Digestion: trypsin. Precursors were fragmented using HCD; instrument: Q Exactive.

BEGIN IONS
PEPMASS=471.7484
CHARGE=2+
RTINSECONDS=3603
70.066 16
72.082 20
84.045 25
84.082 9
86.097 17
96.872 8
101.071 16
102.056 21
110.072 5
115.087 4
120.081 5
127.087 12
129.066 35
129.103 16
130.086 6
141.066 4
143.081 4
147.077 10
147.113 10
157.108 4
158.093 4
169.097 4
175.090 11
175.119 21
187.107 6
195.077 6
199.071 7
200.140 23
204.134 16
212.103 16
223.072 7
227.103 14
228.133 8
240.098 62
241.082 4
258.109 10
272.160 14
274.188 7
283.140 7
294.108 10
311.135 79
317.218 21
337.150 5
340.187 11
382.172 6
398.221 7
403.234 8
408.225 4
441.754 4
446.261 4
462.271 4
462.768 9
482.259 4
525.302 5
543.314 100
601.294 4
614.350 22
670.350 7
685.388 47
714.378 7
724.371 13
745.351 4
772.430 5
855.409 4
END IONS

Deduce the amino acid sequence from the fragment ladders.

Precursor m/z = 471.7484, charge = 2+, neutral mass = 941.482 Da.

Here is the y series, read from the C-terminus and starting from water plus a proton (19.018):
y1 147.113: +128.095 = K
y2 204.134: +57.021 = G
y3 317.218: +113.084 = L/I
y4 446.261: +129.043 = E
y5 543.314: +97.053 = P
y6 614.350: +71.036 = A
y7 685.388: +71.038 = A
Spacing between the final y ion and MH+: 257.10 = a gap that could be A + W, or C(+57.02) + P, or E + Q

Together the steps give {257.10}AAPELGK, with each open stretch written as its mass. Leu and Ile weigh the same, so both are written L.

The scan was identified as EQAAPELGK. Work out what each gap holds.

257.10: EQ, 257.101 by calculation
Its calculated mass is 941.482 Da, and the precursor gives 941.482.

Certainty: 99%
Peak identities:
* 70.066 = imm P
* 84.045 = imm E-18
* 84.082 = imm K-17
* 86.097 = imm L/I
* 101.071 = imm Q
* 102.056 = a(1)
* 115.087 = internal AA-28
* 129.103 = y(1)-18
* 130.086 = y(1)-17
* 143.081 = internal AA
* 147.113 = y(1)
* 169.097 = internal AP
* 187.107 = y(2)-17
* 204.134 = y(2)
* 227.103 = internal PE
* 240.098 = b(2)-18
* 241.082 = b(2)-17
* 258.109 = b(2)
* 272.160 = y(5)^2
* 311.135 = b(3)-18
* 317.218 = y(3)
* 340.187 = internal PEL
* 382.172 = b(4)-18
* 398.221 = y(8)-18^2
* 446.261 = y(4)
* 525.302 = y(5)-18
* 543.314 = y(5)
* 614.350 = y(6)
* 685.388 = y(7)